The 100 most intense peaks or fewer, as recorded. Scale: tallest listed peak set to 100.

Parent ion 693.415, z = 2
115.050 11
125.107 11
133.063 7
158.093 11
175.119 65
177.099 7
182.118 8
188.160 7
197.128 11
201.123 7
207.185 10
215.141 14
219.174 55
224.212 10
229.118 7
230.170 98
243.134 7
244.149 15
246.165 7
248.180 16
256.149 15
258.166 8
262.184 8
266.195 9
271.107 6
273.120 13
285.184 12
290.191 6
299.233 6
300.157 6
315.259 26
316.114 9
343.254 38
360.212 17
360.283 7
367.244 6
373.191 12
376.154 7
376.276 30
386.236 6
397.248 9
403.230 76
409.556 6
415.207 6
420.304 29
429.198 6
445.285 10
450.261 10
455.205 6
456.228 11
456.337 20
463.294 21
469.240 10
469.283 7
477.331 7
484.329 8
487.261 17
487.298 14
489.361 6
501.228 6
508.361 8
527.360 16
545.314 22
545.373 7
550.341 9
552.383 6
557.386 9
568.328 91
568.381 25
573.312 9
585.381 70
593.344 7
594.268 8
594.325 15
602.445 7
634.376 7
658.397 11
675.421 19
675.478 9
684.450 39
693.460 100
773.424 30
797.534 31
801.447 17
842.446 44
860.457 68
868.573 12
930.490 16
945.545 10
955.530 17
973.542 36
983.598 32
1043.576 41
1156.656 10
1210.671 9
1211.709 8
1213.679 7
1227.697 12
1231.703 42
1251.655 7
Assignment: [+229.1629]-LLEVLADLDR
Posterior probability: 99%
Lower-ranked matches: none close
Modified residues: a TMT 6/10/11-plex tag on the N-terminus
Matched intensity: 34%
Backbone bonds with an ion: 8 of 9
Source protein: RAS protein activator like 1 (RASAL1, A0A8C0TQ11)
Location: 784-793
Species: Canis lupus
Order taken from the database: L8-D9
Annotated peaks: y1-NH3 158.093; y1 175.119; whole tag 230.170; y2-NH3 273.120; int(LAD) 300.157; a1 315.259; b1 343.254; y3 403.230; b2 456.337; y4-NH3 501.228; a3 557.386; b3 585.381; b4 684.450; b5 797.534; y7 801.447; b6 868.573; y8 930.490; b7 983.598; y9 1043.576; b9 1211.709

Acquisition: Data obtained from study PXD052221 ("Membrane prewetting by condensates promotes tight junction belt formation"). The sample was prepared from Canis lupus familiaris. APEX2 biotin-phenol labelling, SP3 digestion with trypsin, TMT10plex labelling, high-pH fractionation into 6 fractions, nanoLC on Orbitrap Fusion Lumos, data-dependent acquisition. Sample details: strain: MDCK-II. enzyme=trypsin. MS used: Orbitrap Fusion Lumos.